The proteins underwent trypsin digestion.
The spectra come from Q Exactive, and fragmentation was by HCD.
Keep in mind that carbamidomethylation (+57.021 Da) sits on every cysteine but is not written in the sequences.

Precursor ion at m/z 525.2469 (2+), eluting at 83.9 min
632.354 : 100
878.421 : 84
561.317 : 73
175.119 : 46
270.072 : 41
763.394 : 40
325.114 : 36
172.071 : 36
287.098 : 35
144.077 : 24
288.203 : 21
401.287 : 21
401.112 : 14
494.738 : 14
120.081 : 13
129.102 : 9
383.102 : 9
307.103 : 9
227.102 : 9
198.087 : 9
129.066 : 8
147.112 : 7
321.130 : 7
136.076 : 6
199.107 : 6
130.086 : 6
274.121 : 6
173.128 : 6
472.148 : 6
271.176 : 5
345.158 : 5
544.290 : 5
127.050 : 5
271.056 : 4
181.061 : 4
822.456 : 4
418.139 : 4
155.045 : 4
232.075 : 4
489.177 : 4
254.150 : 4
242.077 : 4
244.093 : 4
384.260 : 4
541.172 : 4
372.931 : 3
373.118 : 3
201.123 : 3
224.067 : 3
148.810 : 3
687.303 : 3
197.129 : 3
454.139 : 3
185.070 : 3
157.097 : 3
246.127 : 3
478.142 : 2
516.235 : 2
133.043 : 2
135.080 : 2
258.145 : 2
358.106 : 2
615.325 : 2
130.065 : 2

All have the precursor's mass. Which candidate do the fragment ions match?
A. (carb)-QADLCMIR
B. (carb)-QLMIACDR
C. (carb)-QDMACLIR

(C)
b and y ions matched to peaks: 4 for A, 3 for B and 11 for C.

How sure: probable
Matched peaks: 175.119 is y1, 288.203 is y2, 401.287 is y3, 561.317 is y4, 632.354 is y5, 763.394 is y6, 878.421 is y7, 172.071 is b1, 287.098 is b2, 418.139 is b3, 489.177 is b4, 271.176 is y2-NH3, 384.260 is y3-NH3, 544.290 is y4-NH3, 615.325 is y5-NH3, 270.072 is b2-NH3, 401.112 is b3-NH3, 472.148 is b4-NH3, 144.077 is a1, 232.075 is internal AC, 246.127 is internal CL-CO, 274.121 is internal CL, 345.158 is internal ACL, 478.142 is internal DMAC, 133.043 is immonium C(cam)